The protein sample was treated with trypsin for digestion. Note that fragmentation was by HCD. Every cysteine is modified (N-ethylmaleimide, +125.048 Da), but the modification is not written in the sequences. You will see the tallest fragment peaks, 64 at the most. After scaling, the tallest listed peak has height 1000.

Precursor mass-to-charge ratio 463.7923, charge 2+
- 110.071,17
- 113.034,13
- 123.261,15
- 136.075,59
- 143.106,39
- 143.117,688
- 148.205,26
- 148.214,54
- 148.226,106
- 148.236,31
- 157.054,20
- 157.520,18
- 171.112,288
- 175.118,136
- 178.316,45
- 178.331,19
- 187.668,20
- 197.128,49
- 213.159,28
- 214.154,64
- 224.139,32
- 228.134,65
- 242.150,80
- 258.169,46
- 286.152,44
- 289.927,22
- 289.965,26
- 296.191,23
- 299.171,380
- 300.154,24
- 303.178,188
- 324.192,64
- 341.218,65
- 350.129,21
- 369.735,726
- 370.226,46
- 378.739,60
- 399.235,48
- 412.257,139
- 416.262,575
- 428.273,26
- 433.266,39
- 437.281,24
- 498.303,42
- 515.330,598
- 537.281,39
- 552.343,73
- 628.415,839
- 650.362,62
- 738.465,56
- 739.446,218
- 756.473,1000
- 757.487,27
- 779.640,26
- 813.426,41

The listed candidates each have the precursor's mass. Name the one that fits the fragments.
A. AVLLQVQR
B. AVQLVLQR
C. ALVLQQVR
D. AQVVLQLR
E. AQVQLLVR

B. Matching the b and y ions to the spectrum gives 6 for A, 12 for B, 2 for C, 5 for D and 4 for E.

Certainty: 99%
Labelled peaks: {"143.117": "a2", "171.112": "b2", "175.118": "y1", "213.159": "internal LV", "214.154": "internal QL-CO", "228.134": "internal VQ", "242.150": "internal QL", "258.169": "y4^2", "286.152": "y2-NH3", "299.171": "b3", "303.178": "y2", "341.218": "internal VQL", "370.226": "y6-NH3^2", "378.739": "y6^2", "399.235": "y3-NH3", "412.257": "b4", "416.262": "y3", "428.273": "y7^2", "498.303": "y4-NH3", "515.330": "y4", "628.415": "y5", "739.446": "y6-NH3", "756.473": "y6"}